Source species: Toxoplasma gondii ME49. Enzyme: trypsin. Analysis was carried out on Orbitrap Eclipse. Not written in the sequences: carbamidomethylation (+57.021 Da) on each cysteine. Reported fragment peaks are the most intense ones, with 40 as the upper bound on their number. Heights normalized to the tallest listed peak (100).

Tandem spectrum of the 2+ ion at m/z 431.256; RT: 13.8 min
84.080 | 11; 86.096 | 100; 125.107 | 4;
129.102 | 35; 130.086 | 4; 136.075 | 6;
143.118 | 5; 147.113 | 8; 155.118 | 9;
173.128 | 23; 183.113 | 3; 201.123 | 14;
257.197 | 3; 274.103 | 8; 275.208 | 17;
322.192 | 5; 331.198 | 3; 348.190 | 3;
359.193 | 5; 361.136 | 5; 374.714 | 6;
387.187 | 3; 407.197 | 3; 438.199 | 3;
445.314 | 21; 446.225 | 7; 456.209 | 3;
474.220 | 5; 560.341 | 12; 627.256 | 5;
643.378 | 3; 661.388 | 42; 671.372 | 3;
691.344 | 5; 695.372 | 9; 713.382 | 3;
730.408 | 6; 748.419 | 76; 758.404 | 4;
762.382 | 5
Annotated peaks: y1 at 147.113, y2 at 275.208, y4 at 445.314, y5 at 560.341, y6 at 661.388, y6^2 at 331.198, y7 at 748.419, y7^2 at 374.714, b2 at 201.123, b5 at 474.220, y1-H2O at 129.102, y1-NH3 at 130.086, y2-H2O at 257.197, y6-H2O at 643.378, y6-H2O^2 at 322.192, y7-H2O at 730.408, b2-H2O at 183.113, b5-H2O at 456.209, a2 at 173.128, a5 at 446.225, internal-TDG at 274.103, internal-STDG at 361.136, internal-TDGL at 387.187, immonium K-NH3 at 84.080, immonium L/I at 86.096
Top hit: LSTDGLKK
Chance of being right: 0.99
Mods: none
Bonds covered: 7 of 7
Protein match: Ribosomal protein (RPL10A, A0A125YJN7)
Organism: Toxoplasma gondii
Observed mass: 860.497 Da
Order taken from the database: none